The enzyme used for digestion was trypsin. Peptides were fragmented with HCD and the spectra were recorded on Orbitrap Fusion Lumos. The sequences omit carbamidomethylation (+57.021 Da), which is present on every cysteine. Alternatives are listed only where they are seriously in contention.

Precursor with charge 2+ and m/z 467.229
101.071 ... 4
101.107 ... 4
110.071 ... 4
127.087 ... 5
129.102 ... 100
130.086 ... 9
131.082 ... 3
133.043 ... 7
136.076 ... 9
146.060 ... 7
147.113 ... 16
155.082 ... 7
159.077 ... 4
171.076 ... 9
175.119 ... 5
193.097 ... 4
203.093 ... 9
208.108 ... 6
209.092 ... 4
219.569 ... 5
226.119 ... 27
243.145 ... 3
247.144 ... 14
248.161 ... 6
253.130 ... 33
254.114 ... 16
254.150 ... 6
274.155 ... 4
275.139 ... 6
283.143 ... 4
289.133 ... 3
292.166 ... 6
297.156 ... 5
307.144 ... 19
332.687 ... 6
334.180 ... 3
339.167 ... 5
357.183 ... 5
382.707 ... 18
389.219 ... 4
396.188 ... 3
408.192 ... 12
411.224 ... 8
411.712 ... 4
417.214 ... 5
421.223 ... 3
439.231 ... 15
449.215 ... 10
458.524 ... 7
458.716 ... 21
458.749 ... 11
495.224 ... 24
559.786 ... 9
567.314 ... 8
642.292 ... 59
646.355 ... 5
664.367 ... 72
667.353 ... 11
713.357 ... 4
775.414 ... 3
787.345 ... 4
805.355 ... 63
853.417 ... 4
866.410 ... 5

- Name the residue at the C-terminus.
  It is lysine (K).

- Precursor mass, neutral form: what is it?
  932.443 Da, obtained as 2 × (m/z − 1.00728).

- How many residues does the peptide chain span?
  A total of 7 residues.

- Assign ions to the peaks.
  147.113 -> y1+, 307.144 -> y2+, 408.192 -> y3+, 495.224 -> y4+, 642.292 -> y5+, 805.355 -> y6+, 292.166 -> b2+, 439.231 -> b3+, 787.345 -> b6+, 129.102 -> y1-H2O+, 130.086 -> y1-NH3+, 289.133 -> y2-H2O+, 274.155 -> b2-H2O+, 275.139 -> b2-NH3+, 421.223 -> b3-H2O+, 101.107 -> a1+, 458.716 -> precursor-NH3++, 133.043 -> immonium C(cam), 136.076 -> immonium Y

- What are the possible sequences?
  KYFSTCK (almost certain, 99%)

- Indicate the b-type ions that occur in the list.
  b2, b3 and b6.